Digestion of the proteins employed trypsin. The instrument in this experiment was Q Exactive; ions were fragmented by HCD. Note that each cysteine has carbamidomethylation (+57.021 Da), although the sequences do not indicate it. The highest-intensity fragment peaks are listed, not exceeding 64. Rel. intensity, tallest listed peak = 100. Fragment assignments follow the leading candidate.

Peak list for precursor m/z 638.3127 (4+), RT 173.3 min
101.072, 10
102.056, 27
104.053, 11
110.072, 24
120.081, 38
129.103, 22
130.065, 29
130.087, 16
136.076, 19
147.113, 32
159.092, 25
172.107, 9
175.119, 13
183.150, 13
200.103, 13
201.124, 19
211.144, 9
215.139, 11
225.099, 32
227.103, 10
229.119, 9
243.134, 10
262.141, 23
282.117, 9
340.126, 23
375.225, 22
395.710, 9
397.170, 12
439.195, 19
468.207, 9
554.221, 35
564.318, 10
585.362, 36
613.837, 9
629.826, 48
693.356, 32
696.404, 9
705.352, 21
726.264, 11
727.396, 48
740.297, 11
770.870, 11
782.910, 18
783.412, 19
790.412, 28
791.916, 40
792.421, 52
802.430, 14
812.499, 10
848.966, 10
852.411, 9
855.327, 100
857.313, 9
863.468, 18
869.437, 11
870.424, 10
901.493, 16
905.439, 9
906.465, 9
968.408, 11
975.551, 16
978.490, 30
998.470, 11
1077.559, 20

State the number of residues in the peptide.
Peptide length = 22 residues.

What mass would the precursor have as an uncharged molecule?
2549.222 Da = 4 × (m/z − 1.00728).

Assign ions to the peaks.
  147.113 y(1) +K
  262.141 y(2) +D
  375.225 y(3) +L
  585.362 y(5) +PI
  975.551 y(8) +YVQ
  613.837 y(10) 2+ +NH
  727.396 y(13) 2+ +GAV
  791.916 y(14) 2+ +E
  225.099 b(2) +SH
  340.126 b(3) +D
  439.195 b(4) +V
  554.221 b(5) +D
  740.297 b(6) +W
  855.327 b(7) +D
  968.408 b(8) +I
  129.103 y(1)-H2O
  130.087 y(1)-NH3
  782.910 y(14)-H2O 2+
  183.150 int. PI-CO
  201.124 int. DI-CO
  211.144 int. PI
  215.139 int. IE-CO
  229.119 int. DI
  243.134 int. IE
  101.072 Q immonium
  102.056 E immonium
  110.072 H immonium
  136.076 Y immonium
  159.092 W immonium
  783.412 y(14)-H2O 2+ M+1
  792.421 y(14) 2+ M+1

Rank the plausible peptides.
SHDVDWDIEGAVNHYVQPILDK
Conf.: very high

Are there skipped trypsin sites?
No missed sites.

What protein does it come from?
Phosphatidylinositol glycan anchor biosynthesis class S (PIGS, A0A8V1AGL5, Gallus gallus), residues 254 to 275.

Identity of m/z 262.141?
m/z: 262.141 | Ion: y(2) | Description: the last 2 residues (DK), charge 1+

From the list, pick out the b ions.
b2, b3, b4, b5, b6, b7 and b8.